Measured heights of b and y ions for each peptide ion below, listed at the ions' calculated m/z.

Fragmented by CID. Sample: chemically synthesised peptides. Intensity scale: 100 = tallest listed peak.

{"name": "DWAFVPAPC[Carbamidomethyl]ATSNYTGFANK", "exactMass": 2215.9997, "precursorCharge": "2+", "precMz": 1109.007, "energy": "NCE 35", "ions": [[332.193, 1, "y3"], [373.151, 6, "b3"], [479.261, 1, "y4"], [520.219, 12, "b4"], [536.283, 1, "y5"], [587.280, 1, "y11(2+)"], [619.287, 25, "b5"], [637.330, 3, "y6"], [667.296, 1, "y12(2+)"], [715.822, 7, "y13(2+)"], [716.340, 7, "b6"], [751.341, 1, "y14(2+)"], [787.377, 4, "b7"], [799.867, 24, "y15(2+)"], [800.394, 24, "y7"], [849.401, 11, "y16(2+)"], [884.430, 1, "b8"], [914.437, 1, "y8"], [922.935, 5, "y17(2+)"], [958.454, 5, "y18(2+)"], [1001.469, 3, "y9"], [1044.461, 2, "b9"], [1102.516, 1, "y10"], [1115.498, 1, "b10"], [1173.553, 2, "y11"], [1216.546, 1, "b11"], [1303.578, 1, "b12"], [1333.584, 1, "y12"], [1417.620, 1, "b13"], [1430.637, 22, "y13"], [1501.674, 2, "y14"], [1580.684, 3, "b14"], [1598.727, 100, "y15"], [1681.732, 1, "b15"], [1697.795, 6, "y16"], [1844.864, 1, "y17"], [1885.821, 2, "b17"], [1956.859, 1, "b18"]]}

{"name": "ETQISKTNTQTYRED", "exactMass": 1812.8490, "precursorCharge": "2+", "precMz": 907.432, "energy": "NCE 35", "ions": [[359.156, 8, "b3"], [419.188, 12, "y3"], [451.733, 1, "b8(2+)"], [472.240, 10, "b4"], [502.256, 1, "b9(2+)"], [559.272, 4, "b5"], [564.252, 1, "y9(2+)"], [582.252, 22, "y4"], [616.810, 1, "b11(2+)"], [628.299, 6, "y10(2+)"], [671.815, 20, "y11(2+)"], [683.299, 25, "y5"], [687.367, 3, "b6"], [698.341, 1, "b12(2+)"], [728.357, 19, "y12(2+)"], [776.392, 16, "b13(2+)"], [788.415, 7, "b7"], [792.387, 17, "y13(2+)"], [811.358, 20, "y6"], [840.913, 55, "b14(2+)"], [842.910, 42, "y14(2+)"], [912.406, 12, "y7"], [1003.505, 2, "b9"], [1026.449, 47, "y8"], [1127.496, 100, "y9"], [1131.564, 4, "b10"], [1232.612, 5, "b11"], [1255.591, 30, "y10"], [1342.623, 83, "y11"], [1395.675, 7, "b12"], [1455.707, 14, "y12"], [1583.766, 1, "y13"]]}

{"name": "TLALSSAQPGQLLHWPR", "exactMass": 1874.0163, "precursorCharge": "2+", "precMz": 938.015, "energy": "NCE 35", "ions": [[272.172, 5, "y2"], [286.176, 2, "b3"], [399.260, 3, "b4"], [458.251, 15, "y3"], [486.292, 2, "b5"], [503.783, 1, "y8(2+)"], [552.309, 3, "y9(2+)"], [573.324, 2, "b6"], [595.310, 15, "y4"], [616.338, 1, "y10(2+)"], [644.361, 7, "b7"], [651.857, 2, "y11(2+)"], [695.373, 4, "y12(2+)"], [708.394, 12, "y5"], [709.394, 5, "b14(2+)"], [738.889, 4, "y13(2+)"], [772.420, 7, "b8"], [795.431, 7, "y14(2+)"], [802.433, 1, "b15(2+)"], [821.478, 9, "y6"], [830.950, 13, "y15(2+)"], [869.473, 1, "b9"], [887.492, 1, "y16(2+)"], [926.494, 1, "b10"], [949.537, 2, "y7"], [1006.558, 5, "y8"], [1054.553, 1, "b11"], [1103.611, 100, "y9"], [1167.637, 3, "b12"], [1231.669, 19, "y10"], [1280.721, 3, "b13"], [1302.707, 9, "y11"], [1389.739, 8, "y12"], [1417.780, 13, "b14"], [1476.771, 7, "y13"], [1589.855, 1, "y14"], [1603.859, 13, "b15"], [1660.892, 1, "y15"], [1700.912, 1, "b16"]]}

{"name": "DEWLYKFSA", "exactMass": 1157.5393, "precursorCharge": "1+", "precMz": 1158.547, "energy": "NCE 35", "ions": [[324.155, 1, "y3"], [431.156, 19, "b3"], [452.250, 10, "y4"], [544.240, 25, "b4"], [615.314, 12, "y5"], [707.304, 31, "b5"], [728.398, 5, "y6"], [835.398, 5, "b6"], [914.477, 13, "y7"], [982.467, 100, "b7"], [1043.520, 14, "y8"], [1069.499, 41, "b8"]]}

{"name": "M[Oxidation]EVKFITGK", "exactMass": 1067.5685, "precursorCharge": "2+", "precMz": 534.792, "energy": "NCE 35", "ions": [[204.134, 26, "y2"], [277.085, 38, "b2"], [305.182, 49, "y3"], [347.218, 1, "y6(2+)"], [376.154, 59, "b3"], [396.753, 35, "y7(2+)"], [418.266, 22, "y4"], [433.228, 1, "b7(2+)"], [461.274, 4, "y8(2+)"], [461.739, 4, "b8(2+)"], [504.249, 15, "b4"], [565.334, 70, "y5"], [651.317, 10, "b5"], [693.429, 98, "y6"], [764.401, 34, "b6"], [792.498, 100, "y7"], [865.449, 25, "b7"], [921.540, 10, "y8"], [922.470, 19, "b8"]]}

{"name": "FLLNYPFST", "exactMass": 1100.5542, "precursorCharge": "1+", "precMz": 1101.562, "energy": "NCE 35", "ions": [[354.166, 1, "y3"], [374.244, 2, "b3"], [451.219, 58, "y4"], [488.287, 4, "b4"], [614.282, 38, "y5"], [651.350, 100, "b5"], [728.325, 16, "y6"], [748.403, 5, "b6"], [841.409, 19, "y7"], [895.471, 23, "b7"], [954.493, 6, "y8"], [982.503, 50, "b8"]]}